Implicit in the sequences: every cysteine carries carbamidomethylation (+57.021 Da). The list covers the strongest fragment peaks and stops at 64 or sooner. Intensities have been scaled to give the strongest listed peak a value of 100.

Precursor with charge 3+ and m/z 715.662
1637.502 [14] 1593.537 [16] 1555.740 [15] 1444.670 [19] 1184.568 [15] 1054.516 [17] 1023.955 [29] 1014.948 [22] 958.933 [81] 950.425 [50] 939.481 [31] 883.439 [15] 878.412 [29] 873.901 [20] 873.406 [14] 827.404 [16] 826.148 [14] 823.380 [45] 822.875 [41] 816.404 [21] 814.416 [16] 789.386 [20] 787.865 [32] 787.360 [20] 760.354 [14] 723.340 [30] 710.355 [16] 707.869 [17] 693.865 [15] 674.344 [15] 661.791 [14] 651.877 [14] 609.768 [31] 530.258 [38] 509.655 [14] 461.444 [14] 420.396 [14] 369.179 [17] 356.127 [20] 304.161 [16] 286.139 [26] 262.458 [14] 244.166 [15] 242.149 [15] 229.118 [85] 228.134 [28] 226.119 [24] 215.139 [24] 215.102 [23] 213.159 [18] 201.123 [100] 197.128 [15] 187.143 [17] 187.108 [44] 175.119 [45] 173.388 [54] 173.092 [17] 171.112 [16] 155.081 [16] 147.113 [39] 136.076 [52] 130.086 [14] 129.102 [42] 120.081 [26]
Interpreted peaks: 175.119 y1 +R; 304.161 y2 +E; 530.258 y4 +PE; 939.481 y8; 1054.516 y9 +D; 1444.670 y12 +NFE; 787.360 y13^2+ +E; 822.875 y14^2+ +A; 873.406 y15^2+ +T; 958.933 y17^2+ +GN; 229.118 b2 +VE; 286.139 b3 +G; 950.425 y17-NH3^2+; 1014.948 y18-NH3^2+; 201.123 a2; 120.081 imm F; 787.865 y13^2+ isotope; 823.380 y14^2+ isotope; 873.901 y15^2+ isotope
Peptide call: VEGNTAENFEDID(-h2o)KAPEER (80%) / VEGNTAENFED(-h2o)IDKAPEER (5%)
These differ only in where the modification sits.

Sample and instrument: Sample details: organism: human gut microbiota; material: fecal microbes (stool). Proteolysis was carried out with trypsin. Fragmentation: HCD; instrument: Orbitrap Fusion.